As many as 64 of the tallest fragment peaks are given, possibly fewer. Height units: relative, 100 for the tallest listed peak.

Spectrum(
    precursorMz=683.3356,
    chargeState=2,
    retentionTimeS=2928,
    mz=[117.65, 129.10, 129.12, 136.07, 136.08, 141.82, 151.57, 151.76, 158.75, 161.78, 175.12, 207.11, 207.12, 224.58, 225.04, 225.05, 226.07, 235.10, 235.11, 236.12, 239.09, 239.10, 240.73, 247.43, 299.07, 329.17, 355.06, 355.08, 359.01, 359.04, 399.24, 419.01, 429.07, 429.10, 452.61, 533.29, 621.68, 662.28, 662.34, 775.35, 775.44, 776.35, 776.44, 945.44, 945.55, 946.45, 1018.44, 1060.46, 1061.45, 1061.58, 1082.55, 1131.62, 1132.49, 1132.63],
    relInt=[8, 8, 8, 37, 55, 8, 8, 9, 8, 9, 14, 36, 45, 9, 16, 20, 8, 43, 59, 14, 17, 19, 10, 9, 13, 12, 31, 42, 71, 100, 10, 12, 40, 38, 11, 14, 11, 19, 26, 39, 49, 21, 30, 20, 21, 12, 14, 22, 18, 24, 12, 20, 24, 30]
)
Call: YAADGIIETAGER
Reliability: 99%
Close rivals: none found
Error: -0.4 ppm | Intensity explained: 25% | Neutral mass: 1364.657 Da | Order taken from the database: Y1-A2, G5-I6, T9-E12
Annotated peaks: y1 (175.12) | a2 (207.12) | b2 (235.11) | y5 (533.29) | y6 (662.34) | y7 (775.44) | y7 M+1 (776.35) | y9 (945.55) | y9 M+1 (946.45) | y10 (1060.46) | y10 M+1 (1061.45) | y11 (1131.62)

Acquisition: The proteins underwent trypsin digestion. What were the spectra measured on? Orbitrap Fusion Lumos. Fragment masses are of low resolution, good to about 0.5 m/z.